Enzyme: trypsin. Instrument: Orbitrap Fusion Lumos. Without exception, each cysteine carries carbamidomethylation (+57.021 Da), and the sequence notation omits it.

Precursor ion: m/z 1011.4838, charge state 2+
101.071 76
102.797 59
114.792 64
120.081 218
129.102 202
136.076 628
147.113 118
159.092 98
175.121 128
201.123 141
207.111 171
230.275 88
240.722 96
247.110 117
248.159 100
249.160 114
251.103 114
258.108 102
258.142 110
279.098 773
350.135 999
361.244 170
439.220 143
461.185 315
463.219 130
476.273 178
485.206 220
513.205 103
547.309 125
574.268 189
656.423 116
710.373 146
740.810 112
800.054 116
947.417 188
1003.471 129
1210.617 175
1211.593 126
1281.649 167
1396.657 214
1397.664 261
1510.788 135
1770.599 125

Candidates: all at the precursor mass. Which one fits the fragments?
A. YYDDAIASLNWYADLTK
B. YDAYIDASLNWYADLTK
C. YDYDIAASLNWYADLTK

Answer: B

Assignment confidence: 90%
Assignments:
147.113	y1+
248.159	y2+
361.244	y3+
476.273	y4+
547.309	y5+
710.373	y6+
1210.617	y10+
1281.649	y11+
1396.657	y12+
279.098	b2+
350.135	b3+
513.205	b4+
129.102	y1-H2O+
251.103	a2+
485.206	a4+
201.123	internal-SL
463.219	internal-DAYI
136.076	imm Y
159.092	imm W
1397.664	y12+ iso1